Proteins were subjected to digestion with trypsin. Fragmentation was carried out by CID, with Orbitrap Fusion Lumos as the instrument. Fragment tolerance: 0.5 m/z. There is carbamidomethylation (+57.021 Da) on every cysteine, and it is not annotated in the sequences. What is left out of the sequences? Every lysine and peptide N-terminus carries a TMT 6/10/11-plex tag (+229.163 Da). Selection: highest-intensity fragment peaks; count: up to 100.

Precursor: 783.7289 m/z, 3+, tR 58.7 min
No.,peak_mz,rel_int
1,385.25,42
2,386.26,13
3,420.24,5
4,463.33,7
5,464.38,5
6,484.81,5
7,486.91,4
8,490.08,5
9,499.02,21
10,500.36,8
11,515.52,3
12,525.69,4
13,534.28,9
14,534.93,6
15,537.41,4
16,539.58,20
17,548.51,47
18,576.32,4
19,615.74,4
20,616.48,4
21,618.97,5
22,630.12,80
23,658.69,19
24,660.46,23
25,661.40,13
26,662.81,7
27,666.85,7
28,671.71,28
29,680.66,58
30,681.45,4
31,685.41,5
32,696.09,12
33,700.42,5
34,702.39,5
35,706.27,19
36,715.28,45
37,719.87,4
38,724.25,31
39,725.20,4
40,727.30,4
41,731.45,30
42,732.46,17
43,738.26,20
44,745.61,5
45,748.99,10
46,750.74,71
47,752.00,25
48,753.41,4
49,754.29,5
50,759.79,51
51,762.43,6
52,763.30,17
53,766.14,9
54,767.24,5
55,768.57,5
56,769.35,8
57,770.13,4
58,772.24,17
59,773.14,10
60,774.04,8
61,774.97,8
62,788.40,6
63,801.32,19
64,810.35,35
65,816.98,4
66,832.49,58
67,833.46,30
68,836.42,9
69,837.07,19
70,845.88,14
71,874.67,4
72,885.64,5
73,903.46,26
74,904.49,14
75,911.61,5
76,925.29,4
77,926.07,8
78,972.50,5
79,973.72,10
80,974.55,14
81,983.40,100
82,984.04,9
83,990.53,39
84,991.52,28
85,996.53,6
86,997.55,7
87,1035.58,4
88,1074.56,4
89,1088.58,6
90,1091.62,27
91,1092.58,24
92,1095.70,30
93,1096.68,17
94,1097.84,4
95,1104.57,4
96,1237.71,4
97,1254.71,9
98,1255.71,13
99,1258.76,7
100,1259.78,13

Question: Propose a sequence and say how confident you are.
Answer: PRPEEASVYTSATACDPIR
Estimated confidence: 99%

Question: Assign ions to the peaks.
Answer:
| m/z | ion |
|---|---|
| 385.25 | y3 |
| 386.26 | y3 isotope |
| 499.02 | b7^2+ |
| 500.36 | y4 |
| 548.51 | b8^2+ |
| 630.12 | b9^2+ |
| 660.46 | y5 |
| 661.40 | y5 isotope |
| 680.66 | b10^2+ |
| 724.25 | b11^2+ |
| 731.45 | y6 |
| 732.46 | y6 isotope |
| 759.79 | b12^2+ |
| 810.35 | b13^2+ |
| 832.49 | y7 |
| 833.46 | y7 isotope |
| 845.88 | b14^2+ |
| 903.46 | y8 |
| 904.49 | y8 isotope |
| 983.40 | b16^2+ |
| 990.53 | y9 |
| 991.52 | y9 isotope |
| 996.53 | b7 |
| 1091.62 | y10 |
| 1095.70 | b8 |
| 1096.68 | b8 isotope |
| 1254.71 | y11 |
| 1258.76 | b9 |